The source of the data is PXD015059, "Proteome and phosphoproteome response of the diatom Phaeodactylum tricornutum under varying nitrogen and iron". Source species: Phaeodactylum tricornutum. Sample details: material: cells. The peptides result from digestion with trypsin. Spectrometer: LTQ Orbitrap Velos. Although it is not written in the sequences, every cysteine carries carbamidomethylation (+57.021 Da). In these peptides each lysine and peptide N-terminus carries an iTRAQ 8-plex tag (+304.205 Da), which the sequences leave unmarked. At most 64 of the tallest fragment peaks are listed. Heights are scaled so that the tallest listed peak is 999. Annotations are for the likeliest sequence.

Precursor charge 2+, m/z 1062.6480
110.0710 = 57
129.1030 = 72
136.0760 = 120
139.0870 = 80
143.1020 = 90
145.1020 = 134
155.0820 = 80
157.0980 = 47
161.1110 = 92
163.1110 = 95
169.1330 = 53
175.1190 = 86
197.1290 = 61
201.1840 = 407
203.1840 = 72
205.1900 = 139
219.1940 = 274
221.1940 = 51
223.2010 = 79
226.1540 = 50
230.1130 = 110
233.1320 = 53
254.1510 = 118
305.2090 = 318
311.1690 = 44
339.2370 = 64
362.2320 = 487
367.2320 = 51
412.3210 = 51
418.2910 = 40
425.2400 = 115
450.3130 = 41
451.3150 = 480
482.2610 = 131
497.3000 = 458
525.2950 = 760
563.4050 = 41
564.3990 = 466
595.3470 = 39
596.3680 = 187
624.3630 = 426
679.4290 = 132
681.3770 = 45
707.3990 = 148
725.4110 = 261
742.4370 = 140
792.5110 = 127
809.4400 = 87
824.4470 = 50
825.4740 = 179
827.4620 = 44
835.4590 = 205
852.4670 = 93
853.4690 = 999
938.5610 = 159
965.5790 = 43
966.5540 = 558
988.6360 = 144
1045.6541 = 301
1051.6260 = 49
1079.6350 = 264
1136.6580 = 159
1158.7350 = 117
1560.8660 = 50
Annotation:
m/z 853.4690: b_5
m/z 525.2950: b_2
m/z 966.5540: b_6
m/z 362.2320: b_1
m/z 451.3150: y_1
m/z 564.3990: y_2
m/z 497.3000: a_2
m/z 624.3630: b_3
m/z 305.2090: intact tag
m/z 1045.6541: y_7
m/z 1079.6350: b_7
m/z 725.4110: b_4
m/z 835.4590: b_5-H2O
m/z 596.3680: a_3
m/z 825.4740: a_5
m/z 938.5610: a_6
m/z 1136.6580: b_8
m/z 707.3990: b_4-H2O
m/z 988.6360: y_6
m/z 679.4290: y_3
m/z 792.5110: y_4
m/z 136.0760: imm Y
m/z 254.1510: int. GPV
m/z 1158.7350: y_8
m/z 425.2400: int. PVLD
m/z 230.1130: int. TQ
m/z 155.0820: int. GP
m/z 197.1290: int. PV
m/z 169.1330: int. PV-CO
m/z 367.2320: int. IGPV
Candidate peptides: {"GYVTQIIGPVLDIK": "99%"}
PTMs: only the fixed ones; Theoretical neutral mass: 2123.2816 Da; Precursor error: -0.0 ppm; Share of listed intensity explained: 73%; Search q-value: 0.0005; Protein match: ATP synthase subunit beta, chloroplastic (atpB, A0T0D2); Protein's organism: Phaeodactylum tricornutum; Precursor neutral mass: 2123.281 Da; Stretches of unproven order: P9-V10